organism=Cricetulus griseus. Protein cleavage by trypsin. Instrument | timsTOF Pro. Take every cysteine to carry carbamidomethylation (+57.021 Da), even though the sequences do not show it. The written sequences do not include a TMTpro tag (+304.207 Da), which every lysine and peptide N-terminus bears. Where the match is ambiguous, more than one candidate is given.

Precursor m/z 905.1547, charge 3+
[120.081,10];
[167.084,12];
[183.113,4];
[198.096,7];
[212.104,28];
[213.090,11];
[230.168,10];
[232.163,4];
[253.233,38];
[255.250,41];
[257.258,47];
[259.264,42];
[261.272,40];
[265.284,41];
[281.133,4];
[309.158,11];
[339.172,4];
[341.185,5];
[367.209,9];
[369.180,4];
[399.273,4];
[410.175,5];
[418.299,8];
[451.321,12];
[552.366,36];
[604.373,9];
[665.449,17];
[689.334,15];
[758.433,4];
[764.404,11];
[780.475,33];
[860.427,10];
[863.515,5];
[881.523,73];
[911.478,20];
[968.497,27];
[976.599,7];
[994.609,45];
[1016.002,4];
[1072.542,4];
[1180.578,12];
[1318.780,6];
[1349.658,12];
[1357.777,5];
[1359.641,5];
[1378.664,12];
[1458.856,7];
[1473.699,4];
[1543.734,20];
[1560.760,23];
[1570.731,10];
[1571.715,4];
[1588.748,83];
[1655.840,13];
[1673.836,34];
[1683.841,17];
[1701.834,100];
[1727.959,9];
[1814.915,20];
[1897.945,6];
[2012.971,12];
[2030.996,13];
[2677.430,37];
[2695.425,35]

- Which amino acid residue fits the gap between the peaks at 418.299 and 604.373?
  Gap 186.074: tryptophan (W), residue mass 186.079.

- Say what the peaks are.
  451.321 [y1 +K], 552.366 [y2 +T], 665.449 [y3 +I], 780.475 [y4 +D], 881.523 [y5 +T], 994.609 [y6 +L], 1318.780 [y9 +PNI], 418.299 [b1 +I], 604.373 [b2 +W], 764.404 [b3 +C], 911.478 [b4 +F], 968.497 [b5 +G], 1180.578 [b7 +PD], 863.515 [y5-H2O], 976.599 [y6-H2O], 1357.777 [y10-H2O], 1458.856 [y11-H2O], 758.433 [y12-H2O 2+], 1727.959 [y14-H2O], 1588.748 [b12-H2O], 1701.834 [b13-H2O], 1814.915 [b14-H2O], 2030.996 [b16-H2O], 212.104 [int PN], 120.081 [Imm-F]

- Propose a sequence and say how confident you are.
  IWCFGPDGTGPNILTDITK
Confidence: near certain

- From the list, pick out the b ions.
  b1, b2, b3, b4, b5 and b7.

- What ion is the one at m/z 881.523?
  The peak at m/z 881.523 is assigned to y5, which represents the last 5 residues (TDITK), charge 1+.

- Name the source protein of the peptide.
  Elongation factor 2 (EEF2, P09445), residues 649 to 667 (not unique: other genes encoding it, 3).